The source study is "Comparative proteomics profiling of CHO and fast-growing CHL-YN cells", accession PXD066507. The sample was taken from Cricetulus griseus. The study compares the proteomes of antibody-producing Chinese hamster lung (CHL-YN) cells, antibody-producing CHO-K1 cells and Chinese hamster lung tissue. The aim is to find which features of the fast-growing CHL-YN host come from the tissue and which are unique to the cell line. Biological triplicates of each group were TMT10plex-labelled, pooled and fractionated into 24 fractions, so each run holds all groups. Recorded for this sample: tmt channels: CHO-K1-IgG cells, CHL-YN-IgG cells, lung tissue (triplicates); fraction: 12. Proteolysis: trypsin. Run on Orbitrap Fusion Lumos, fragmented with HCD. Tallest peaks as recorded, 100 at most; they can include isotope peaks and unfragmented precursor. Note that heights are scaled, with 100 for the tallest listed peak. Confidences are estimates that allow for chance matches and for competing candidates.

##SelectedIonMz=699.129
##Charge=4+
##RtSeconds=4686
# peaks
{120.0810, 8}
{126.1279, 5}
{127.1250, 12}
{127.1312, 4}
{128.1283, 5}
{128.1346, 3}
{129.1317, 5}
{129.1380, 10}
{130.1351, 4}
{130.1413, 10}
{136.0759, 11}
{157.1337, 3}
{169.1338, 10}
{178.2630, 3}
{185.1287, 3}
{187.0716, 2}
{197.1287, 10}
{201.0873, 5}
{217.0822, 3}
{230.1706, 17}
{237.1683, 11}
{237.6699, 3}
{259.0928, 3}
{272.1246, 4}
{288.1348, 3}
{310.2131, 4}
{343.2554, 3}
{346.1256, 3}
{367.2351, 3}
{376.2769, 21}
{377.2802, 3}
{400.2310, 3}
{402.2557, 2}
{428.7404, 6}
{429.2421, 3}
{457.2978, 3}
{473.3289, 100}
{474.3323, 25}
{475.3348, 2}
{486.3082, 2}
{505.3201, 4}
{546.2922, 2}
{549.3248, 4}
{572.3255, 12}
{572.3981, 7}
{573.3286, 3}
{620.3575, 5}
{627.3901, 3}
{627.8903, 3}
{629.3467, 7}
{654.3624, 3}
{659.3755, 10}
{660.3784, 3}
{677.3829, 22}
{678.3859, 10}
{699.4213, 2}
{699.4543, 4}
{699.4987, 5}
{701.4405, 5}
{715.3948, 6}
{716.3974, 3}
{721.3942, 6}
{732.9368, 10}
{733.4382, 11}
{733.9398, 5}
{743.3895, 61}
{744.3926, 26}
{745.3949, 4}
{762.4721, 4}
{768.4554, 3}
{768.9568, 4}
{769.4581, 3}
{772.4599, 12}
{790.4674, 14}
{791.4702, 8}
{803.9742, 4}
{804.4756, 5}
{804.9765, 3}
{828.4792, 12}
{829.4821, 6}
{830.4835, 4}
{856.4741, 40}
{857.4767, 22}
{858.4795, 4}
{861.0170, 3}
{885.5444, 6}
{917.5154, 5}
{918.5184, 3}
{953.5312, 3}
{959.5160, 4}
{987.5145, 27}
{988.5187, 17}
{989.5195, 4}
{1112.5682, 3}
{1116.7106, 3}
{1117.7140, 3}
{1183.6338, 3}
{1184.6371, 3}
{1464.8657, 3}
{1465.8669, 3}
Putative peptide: [+229.1629]-LNDGNLMPVLGFGTFASEEVPK[+229.1629]
Posterior probability: 99%
Theoretical neutral mass: 2792.4824 Da
Share of listed intensity explained: 70%
Bond coverage: 13 of 21
Neutral mass: 2792.487 Da
Fragment assignments:
120.0810: imm F
126.1279: reporter ion
127.1250: reporter ion
127.1312: reporter ion
128.1283: reporter ion
128.1346: reporter ion
129.1317: reporter ion
129.1380: reporter ion
130.1351: reporter ion
130.1413: reporter ion
169.1338: internal PV-28
197.1287: internal PV
217.0822: internal SE
230.1706: whole tag
237.1683: y2^2
237.6699: y2^2+i
259.0928: internal EE
310.2131: internal PVL
343.2554: b1
346.1256: internal SEE
367.2351: internal PVLG
376.2769: y1
377.2802: y1+i
457.2978: b2
473.3289: y2
474.3323: y2+i
475.3348: y2+2i
572.3255: b3
572.3981: y3
573.3286: b3+i
629.3467: b4
701.4405: y4
715.3948: a5
716.3974: a5+i
743.3895: b5
744.3926: b5+i
745.3949: b5+2i
828.4792: a6
829.4821: a6+i
830.4835: a6+2i
856.4741: b6
857.4767: b6+i
858.4795: b6+2i
917.5154: y6
918.5184: y6+i
959.5160: a7
987.5145: b7
988.5187: b7+i
989.5195: b7+2i
1183.6338: b9
1184.6371: b9+i